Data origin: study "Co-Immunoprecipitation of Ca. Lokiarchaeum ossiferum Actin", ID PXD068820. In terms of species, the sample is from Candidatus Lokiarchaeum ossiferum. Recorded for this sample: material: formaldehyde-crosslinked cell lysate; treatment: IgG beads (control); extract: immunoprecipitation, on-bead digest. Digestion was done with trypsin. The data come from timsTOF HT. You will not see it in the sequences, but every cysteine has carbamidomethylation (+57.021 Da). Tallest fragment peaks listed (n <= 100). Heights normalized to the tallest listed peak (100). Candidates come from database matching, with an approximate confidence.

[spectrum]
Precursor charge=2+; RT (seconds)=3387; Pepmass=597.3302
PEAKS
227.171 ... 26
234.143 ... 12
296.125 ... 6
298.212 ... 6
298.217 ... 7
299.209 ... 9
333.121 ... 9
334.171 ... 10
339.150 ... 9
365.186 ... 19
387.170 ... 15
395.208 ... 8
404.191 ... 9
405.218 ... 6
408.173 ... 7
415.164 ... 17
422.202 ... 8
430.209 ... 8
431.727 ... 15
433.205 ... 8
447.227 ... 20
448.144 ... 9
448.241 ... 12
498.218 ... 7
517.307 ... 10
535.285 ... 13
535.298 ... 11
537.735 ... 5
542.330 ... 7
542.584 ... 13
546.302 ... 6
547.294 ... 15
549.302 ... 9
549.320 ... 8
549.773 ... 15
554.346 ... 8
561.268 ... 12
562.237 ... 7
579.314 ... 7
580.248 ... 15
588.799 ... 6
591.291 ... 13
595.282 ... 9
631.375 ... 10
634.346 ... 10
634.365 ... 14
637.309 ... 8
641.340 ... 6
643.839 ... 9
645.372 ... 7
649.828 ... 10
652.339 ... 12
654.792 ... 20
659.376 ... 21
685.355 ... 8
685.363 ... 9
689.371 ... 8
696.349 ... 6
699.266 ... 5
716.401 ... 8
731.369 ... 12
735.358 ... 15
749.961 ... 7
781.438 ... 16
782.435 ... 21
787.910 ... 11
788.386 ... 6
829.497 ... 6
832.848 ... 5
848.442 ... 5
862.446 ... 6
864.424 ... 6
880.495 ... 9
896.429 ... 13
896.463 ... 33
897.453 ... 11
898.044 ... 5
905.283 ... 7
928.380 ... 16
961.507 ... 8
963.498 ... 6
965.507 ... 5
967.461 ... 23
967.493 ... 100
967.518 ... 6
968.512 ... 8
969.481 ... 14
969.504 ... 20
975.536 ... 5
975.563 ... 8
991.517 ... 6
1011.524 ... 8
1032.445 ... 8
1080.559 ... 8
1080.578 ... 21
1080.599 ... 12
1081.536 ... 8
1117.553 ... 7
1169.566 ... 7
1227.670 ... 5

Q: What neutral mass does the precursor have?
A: 1192.646 Da; that is (m/z − 1.00728) times 2.

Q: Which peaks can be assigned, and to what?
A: 234.143 y2; 298.212 b3; 365.186 y3; 404.191 y4-H2O; 422.202 y4; 447.227 int LADF; 535.285 y5; 634.365 y6; 659.376 b6; 781.438 y7; 829.497 b8; 896.463 y8; 967.493 y9; 1080.578 y10

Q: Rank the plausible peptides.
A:
#1 LLADFVLGMKS (prob. 99%)